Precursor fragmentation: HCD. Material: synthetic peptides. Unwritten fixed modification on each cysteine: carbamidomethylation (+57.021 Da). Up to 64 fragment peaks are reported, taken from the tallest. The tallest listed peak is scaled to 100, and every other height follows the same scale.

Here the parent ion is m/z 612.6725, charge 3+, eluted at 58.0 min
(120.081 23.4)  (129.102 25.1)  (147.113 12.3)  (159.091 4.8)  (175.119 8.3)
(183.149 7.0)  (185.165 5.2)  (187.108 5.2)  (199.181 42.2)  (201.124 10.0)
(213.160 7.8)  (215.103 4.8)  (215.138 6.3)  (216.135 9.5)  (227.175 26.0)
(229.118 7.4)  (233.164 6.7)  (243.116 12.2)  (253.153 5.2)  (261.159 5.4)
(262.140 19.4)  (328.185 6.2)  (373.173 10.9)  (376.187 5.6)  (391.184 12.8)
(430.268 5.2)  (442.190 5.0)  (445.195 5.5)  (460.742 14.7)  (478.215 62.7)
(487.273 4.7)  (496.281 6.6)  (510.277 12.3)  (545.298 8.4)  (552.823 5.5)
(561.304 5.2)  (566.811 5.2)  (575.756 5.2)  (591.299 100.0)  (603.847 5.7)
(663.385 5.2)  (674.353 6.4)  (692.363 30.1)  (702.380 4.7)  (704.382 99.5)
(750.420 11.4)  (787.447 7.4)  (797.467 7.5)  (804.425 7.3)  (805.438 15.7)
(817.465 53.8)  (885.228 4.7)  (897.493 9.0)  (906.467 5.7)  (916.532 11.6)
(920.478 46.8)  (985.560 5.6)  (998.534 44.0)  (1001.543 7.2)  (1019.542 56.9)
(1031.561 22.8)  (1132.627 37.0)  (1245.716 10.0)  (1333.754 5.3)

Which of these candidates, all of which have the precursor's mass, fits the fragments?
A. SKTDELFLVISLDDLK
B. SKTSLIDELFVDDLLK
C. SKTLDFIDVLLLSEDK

Candidate C. Matching b and y ions: 2 for A, 2 for B and 21 for C.

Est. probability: 0.99
Annotation:
120.08: imm. F
129.10: y1-18
147.11: y1
185.17: int VL-28
187.11: int DV-28
199.18: int LL-28
201.12: int LS
213.16: int VL
215.10: int DV
215.14: int TL
216.14: b2
227.18: int LL
229.12: int LD
233.16: int FI-28
261.16: int FI
262.14: y2
328.19: int IDV
373.17: y3-18
376.19: int LDF
391.18: y3
430.27: b4
445.20: int LSED
460.74: b8^2+
478.22: y4
510.28: b9^2+
545.30: b5
566.81: b10^2+
591.30: y5
674.35: b6-18
692.36: b6
704.38: y6
787.45: b7-18
805.44: b7
817.47: y7
916.53: y8
920.48: b8
1001.54: b9-18
1019.54: b9
1031.56: y9
1132.63: b10
1245.72: b11